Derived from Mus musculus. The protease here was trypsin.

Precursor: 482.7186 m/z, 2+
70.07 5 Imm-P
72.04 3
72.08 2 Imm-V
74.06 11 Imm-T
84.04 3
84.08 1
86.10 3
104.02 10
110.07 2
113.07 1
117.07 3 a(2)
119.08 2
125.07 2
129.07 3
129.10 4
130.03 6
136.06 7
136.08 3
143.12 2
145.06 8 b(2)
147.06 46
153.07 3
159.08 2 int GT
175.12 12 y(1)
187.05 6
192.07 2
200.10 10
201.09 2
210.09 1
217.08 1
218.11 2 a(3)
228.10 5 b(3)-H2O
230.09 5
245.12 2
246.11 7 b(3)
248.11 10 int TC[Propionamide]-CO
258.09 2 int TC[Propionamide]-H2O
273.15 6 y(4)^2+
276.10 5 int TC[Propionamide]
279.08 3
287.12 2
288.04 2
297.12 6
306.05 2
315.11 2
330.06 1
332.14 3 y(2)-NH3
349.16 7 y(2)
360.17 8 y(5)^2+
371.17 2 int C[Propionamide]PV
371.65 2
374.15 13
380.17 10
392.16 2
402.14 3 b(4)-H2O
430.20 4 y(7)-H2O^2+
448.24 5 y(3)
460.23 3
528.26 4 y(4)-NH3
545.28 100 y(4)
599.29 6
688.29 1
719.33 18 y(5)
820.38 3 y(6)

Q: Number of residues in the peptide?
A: 8 residues long.

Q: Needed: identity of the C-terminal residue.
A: Arginine, symbol R.

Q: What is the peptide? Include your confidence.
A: SGTC[Propionamide]PVC[Propionamide]R
Confidence in the match: near certain, 99%

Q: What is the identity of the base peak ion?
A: At m/z 545.28 the ion is y(4), which denotes the last 4 residues (PVCR), charge 1+.

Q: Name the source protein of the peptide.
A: E3 ubiquitin-protein ligase Praja-1 (Pja1, O55176), residues 564 to 571; it is shared, with other genes numbering 1.

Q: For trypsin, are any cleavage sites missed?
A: No.

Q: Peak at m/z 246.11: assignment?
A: Ion b(3) is the peak at m/z 246.11: the first 3 residues (SGT), charge 1+.